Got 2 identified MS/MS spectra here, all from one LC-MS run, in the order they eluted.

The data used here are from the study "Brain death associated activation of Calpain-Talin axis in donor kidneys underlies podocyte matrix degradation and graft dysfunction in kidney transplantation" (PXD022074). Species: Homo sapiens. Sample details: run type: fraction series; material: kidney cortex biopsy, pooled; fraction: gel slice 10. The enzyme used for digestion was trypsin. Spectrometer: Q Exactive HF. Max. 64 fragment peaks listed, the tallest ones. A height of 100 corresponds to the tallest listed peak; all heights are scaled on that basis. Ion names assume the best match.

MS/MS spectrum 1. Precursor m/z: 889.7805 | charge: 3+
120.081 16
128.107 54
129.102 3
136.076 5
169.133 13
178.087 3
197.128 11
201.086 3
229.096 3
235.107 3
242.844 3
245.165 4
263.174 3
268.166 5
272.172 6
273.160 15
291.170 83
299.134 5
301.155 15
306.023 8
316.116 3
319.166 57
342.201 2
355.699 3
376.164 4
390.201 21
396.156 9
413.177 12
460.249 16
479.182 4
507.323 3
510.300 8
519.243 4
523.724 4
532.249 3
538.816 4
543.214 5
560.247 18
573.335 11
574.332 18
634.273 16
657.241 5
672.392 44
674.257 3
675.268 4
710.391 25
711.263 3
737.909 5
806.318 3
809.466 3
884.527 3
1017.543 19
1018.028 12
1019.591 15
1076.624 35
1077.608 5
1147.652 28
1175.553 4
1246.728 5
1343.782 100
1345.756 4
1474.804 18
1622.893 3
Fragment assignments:
272.172 → y(2) +PR
460.249 → y(4) +ST
573.335 → y(5) +L
710.391 → y(6) +H
355.699 → y(6)(2+)
809.466 → y(7) +V
1019.591 → y(9) +PL
510.300 → y(9)(2+)
1076.624 → y(10) +G
538.816 → y(10)(2+)
1147.652 → y(11) +A
574.332 → y(11)(2+)
1246.728 → y(12) +V
1343.782 → y(13) +P
672.392 → y(13)(2+)
1474.804 → y(14) +M
737.909 → y(14)(2+)
1017.543 → y(19)(2+)
319.166 → b(2) +[+42.0106]-IY
390.201 → b(3) +A
519.243 → b(4) +E
634.273 → b(5) +D
301.155 → b(2)-18
128.107 → a(1)
291.170 → a(2)
169.133 → int(PV-28)
197.128 → int(PV)
201.086 → int(AE)
235.107 → int(YA)
268.166 → int(PVA)
299.134 → int(PSN)
316.116 → int(AED)
376.164 → int(NNF)
413.177 → int(PSNN)
560.247 → int(PSNNF)
120.081 → imm F
136.076 → imm Y
First choice: [+42.0106]-IYAEDPSNNFMPVAGPLVHLSTPR
Certainty: probable, 85%

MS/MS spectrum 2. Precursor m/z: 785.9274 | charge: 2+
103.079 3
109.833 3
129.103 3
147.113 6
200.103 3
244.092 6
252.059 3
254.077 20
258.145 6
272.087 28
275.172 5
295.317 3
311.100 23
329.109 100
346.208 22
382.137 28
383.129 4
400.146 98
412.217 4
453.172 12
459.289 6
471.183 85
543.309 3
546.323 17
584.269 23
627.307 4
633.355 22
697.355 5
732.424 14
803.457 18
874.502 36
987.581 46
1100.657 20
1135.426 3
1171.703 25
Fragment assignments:
147.113 → y(1) +K
275.172 → y(2) +Q
346.208 → y(3) +A
459.289 → y(4) +I
546.323 → y(5) +S
633.355 → y(6) +S
732.424 → y(7) +V
803.457 → y(8) +A
874.502 → y(9) +A
987.581 → y(10) +L
1100.657 → y(11) +I
1171.703 → y(12) +A
272.087 → b(2) +[+42.0106]-ND
329.109 → b(3) +G
400.146 → b(4) +A
471.183 → b(5) +A
584.269 → b(6) +I
697.355 → b(7) +L
129.103 → y(1)-18
258.145 → y(2)-17
254.077 → b(2)-18
311.100 → b(3)-18
382.137 → b(4)-18
453.172 → b(5)-18
244.092 → a(2)
200.103 → int(AQ)
First choice: [+42.0106]-NDGAAILAAVSSIAQK
Certainty: probable, 85%